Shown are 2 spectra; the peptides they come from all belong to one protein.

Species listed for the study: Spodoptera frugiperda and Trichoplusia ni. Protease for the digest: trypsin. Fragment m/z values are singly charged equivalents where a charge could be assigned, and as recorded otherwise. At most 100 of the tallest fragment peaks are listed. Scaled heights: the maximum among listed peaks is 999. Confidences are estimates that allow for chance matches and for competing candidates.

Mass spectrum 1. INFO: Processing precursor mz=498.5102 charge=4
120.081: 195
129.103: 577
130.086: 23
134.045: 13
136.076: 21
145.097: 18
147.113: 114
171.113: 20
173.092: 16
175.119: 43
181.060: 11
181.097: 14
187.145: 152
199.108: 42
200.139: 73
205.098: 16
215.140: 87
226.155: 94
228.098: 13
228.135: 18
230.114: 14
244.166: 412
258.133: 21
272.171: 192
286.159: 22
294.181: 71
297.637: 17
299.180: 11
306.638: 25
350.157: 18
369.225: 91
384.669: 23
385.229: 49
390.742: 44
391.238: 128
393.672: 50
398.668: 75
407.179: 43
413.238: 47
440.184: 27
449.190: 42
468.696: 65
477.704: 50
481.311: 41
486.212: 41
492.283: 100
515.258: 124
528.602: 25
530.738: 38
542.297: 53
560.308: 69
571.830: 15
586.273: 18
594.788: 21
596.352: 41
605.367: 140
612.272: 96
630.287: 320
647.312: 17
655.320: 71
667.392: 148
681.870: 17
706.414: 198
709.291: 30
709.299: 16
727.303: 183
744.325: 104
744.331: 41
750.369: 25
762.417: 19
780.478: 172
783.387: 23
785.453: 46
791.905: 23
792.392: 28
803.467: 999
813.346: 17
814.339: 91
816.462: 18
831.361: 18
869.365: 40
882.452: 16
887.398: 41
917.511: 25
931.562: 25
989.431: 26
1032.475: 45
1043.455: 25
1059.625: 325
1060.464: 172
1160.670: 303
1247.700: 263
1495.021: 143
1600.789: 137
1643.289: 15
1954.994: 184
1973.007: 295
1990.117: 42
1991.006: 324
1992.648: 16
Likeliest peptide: RKDDDNSTGAKPTLTFPK, probability 99%
Peak labels: 803.467 (y7), 129.103 (y1-H2O), 244.166 (y2), 1059.625 (y10), 630.287 (b5), 1160.670 (y11), 1247.700 (y12), 706.414 (y6), 120.081 (Imm-F), 727.303 (b6-NH3), 1060.464 (b10), 187.145 (int. TL-CO), 605.367 (y5), 1600.789 (b15), 391.238 (y3), 515.258 (b4), 147.113 (y1), 744.325 (b6), 492.283 (y4), 612.272 (b5-H2O), 226.155 (y2-H2O), 814.339 (b7-NH3), 215.140 (int. TL), 200.139 (int. AK), 294.181 (y5-H2O²⁺), 560.308 (int. PTLTF), 413.238 (int. PTLT), 785.453 (y7-H2O), 1032.475 (a10), 407.179 (b7-H2O²⁺), 199.108 (int. PT), 486.212 (b9-H2O²⁺), 530.738 (b10²⁺), 792.392 (b15-NH3²⁺), 989.431 (b9), 931.562 (y8), 306.638 (b5-H2O²⁺), 130.086 (y1-NH3), 594.788 (b11²⁺), 258.133 (b4²⁺), 171.113 (int. PT-CO), 586.273 (b11-NH3²⁺), 831.361 (b7), 813.346 (b7-H2O), 571.830 (y11-H2O²⁺), 230.114 (int. TGA), 181.097 (int. PT-H2O)

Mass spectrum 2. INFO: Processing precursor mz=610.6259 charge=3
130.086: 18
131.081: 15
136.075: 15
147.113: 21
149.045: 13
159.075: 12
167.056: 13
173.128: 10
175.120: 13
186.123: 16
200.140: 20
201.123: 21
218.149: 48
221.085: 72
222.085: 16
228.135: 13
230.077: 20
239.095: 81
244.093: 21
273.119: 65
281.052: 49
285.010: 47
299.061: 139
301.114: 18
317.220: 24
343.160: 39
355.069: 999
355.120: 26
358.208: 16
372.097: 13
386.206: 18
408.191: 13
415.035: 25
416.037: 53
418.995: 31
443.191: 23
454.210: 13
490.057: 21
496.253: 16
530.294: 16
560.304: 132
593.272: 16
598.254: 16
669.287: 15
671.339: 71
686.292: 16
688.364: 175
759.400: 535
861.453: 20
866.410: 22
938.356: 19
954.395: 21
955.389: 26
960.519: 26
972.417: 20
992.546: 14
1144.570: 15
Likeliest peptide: GTNLNDAGDNVAQNEVAK, probability 99%
Peak labels: 759.400 (y7), 688.364 (y6), 560.304 (y5), 671.339 (y6-NH3), 273.119 (b3), 218.149 (y2), 343.160 (int. LND), 955.389 (b10-NH3), 317.220 (y3), 443.191 (int. AQNE), 244.093 (int. DAG), 201.123 (y2-NH3), 147.113 (y1), 954.395 (b10-H2O), 972.417 (b10), 200.140 (y2-H2O), 386.206 (b4), 130.086 (y1-NH3), 301.114 (int. NDA), 358.208 (a4), 598.254 (b6-NH3), 131.081 (a2), 669.287 (b7-NH3), 1144.570 (y11), 159.075 (b2)

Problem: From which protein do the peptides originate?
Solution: Vesicle-associated membrane protein/synaptobrevin-binding protein isoform X1 (LOC113494037, A0A7E5VI16, Trichoplusia ni).

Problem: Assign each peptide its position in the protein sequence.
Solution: GTNLNDAGDNVAQNEVAK (130-147), RKDDDNSTGAKPTLTFPK (174-191).

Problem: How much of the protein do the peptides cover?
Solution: 36 of 278 amino acid residues (13%).